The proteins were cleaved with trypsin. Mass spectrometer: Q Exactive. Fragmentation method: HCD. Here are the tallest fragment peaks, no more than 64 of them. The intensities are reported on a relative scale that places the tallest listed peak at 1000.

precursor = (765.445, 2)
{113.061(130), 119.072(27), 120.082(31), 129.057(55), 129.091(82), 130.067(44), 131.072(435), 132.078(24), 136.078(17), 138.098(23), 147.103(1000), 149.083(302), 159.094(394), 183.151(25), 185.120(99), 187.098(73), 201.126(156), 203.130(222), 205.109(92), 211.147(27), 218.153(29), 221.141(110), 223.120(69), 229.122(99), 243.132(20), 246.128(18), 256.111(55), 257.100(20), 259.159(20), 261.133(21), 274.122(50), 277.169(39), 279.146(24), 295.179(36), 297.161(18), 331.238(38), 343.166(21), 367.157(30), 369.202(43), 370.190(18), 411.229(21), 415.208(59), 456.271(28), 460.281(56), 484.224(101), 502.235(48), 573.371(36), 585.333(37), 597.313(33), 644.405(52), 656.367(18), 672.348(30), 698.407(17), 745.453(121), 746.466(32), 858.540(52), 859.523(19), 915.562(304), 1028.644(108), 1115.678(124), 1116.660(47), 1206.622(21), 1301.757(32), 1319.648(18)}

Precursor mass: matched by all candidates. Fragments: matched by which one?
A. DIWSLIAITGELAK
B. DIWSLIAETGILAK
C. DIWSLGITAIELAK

Choice C, DIWSLGITAIELAK.

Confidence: 0.99
Interpreted peaks: 159.09 = immonium W; 201.13 = a2; 218.15 = y2; 229.12 = b2; 331.24 = y3; 460.28 = y4; 484.22 = b4-H2O; 502.24 = b4; 573.37 = y5; 597.31 = b5-H2O; 644.41 = y6; 672.35 = b6; 745.45 = y7; 858.54 = y8; 915.56 = y9; 1028.64 = y10; 1115.68 = y11; 1301.76 = y12